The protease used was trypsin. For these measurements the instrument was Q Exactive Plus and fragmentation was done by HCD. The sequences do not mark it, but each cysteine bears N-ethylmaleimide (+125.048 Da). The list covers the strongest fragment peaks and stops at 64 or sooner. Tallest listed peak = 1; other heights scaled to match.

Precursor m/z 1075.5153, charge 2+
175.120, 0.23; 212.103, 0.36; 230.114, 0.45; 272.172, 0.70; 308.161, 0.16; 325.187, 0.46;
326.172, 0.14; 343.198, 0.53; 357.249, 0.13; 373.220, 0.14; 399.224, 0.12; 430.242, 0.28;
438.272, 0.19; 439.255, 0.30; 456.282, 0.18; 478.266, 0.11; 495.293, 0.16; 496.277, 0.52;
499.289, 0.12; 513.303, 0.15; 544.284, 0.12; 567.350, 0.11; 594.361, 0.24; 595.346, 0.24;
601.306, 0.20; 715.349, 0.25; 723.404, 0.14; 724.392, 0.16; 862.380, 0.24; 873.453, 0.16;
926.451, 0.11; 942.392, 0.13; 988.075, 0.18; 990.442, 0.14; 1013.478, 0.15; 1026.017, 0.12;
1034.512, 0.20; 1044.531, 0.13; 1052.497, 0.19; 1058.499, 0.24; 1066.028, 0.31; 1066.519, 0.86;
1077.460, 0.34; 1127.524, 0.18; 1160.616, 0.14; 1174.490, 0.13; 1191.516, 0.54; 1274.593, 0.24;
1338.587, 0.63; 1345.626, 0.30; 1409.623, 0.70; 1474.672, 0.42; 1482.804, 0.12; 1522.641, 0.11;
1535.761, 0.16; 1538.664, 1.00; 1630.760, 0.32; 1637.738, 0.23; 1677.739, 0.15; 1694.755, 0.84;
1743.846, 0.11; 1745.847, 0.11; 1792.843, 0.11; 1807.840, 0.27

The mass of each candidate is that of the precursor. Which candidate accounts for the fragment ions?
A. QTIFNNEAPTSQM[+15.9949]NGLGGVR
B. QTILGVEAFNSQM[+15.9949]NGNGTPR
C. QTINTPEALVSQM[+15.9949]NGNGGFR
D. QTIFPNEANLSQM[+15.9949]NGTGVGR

(B)
Matched b and y ions by option: 5 for A, 20 for B, 4 for C and 4 for D.

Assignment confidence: 0.99
Annotated peaks:
- y14, 1538.66
- precursor-18(2+), 1066.52
- y16, 1694.76
- y13, 1409.62
- y2, 272.17
- y12, 1338.59
- y11, 1191.52
- b3, 343.20
- b5-17, 496.28
- b3-18, 325.19
- b2, 230.11
- y14-64, 1474.67
- b2-18, 212.10
- y16-64, 1630.76
- y13-64, 1345.63
- b4-17, 439.26
- y4, 430.24
- y17, 1807.84
- y7, 715.35
- y12-64, 1274.59
- b6-17, 595.35
- y8, 862.38
- b6-18, 594.36
- y15, 1637.74
- y1, 175.12
- y6, 601.31
- b4-18, 438.27
- y11-64, 1127.52
- b4, 456.28
- b7-17, 724.39
- b5-18, 495.29
- b5, 513.30
- y10-64, 1013.48
- y16-17, 1677.74
- b3-17, 326.17
- y9, 990.44
- b7-18, 723.40
- y3, 373.22
- y11-17, 1174.49
- int(LGVE), 399.22
- y5, 544.28
- y9-64, 926.45
- y17-64, 1743.85